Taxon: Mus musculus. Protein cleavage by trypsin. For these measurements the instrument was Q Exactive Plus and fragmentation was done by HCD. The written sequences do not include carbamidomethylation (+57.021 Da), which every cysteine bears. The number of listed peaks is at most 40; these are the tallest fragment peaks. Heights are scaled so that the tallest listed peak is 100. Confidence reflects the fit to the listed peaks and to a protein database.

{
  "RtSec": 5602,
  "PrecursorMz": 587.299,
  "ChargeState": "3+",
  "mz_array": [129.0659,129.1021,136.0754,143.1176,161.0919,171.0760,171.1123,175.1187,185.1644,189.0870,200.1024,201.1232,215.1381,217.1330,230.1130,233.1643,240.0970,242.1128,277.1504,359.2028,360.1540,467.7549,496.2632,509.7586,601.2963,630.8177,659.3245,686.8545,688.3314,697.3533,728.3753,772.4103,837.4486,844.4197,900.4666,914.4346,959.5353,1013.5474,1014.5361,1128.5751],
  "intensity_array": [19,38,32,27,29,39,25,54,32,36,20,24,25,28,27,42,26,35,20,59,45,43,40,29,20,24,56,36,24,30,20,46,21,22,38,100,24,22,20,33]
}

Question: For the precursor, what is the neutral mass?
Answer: 1758.875 Da, the result of (m/z minus 1.00728) times 3.

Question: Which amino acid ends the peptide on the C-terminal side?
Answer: Arginine [R].

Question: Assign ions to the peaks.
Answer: 359.2028 = y3, 659.3245 = y5, 175.1187 = y1, 772.4103 = y6, 360.1540 = PFD internal, 496.2632 = y4, 171.0760 = b2-H2O, 900.4666 = y7, 686.8545 = y11^2, 189.0870 = b2, 242.1128 = b3-H2O, 1128.5751 = y9, 136.0754 = immonium Y, 161.0919 = a2, 1013.5474 = y8, 601.2963 = PFDLQ internal, 200.1024 = AQ internal

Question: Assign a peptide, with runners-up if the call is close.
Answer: TSAQPFDLQIYHPSR
Assignment confidence: 0.99
Other contenders: none in contention

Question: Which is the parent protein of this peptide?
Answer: Low-density lipoprotein receptor-related protein 1B (Lrp1b, Q9JI18), residues 1509 to 1523.

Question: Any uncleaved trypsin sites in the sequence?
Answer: Missed cleavages: none.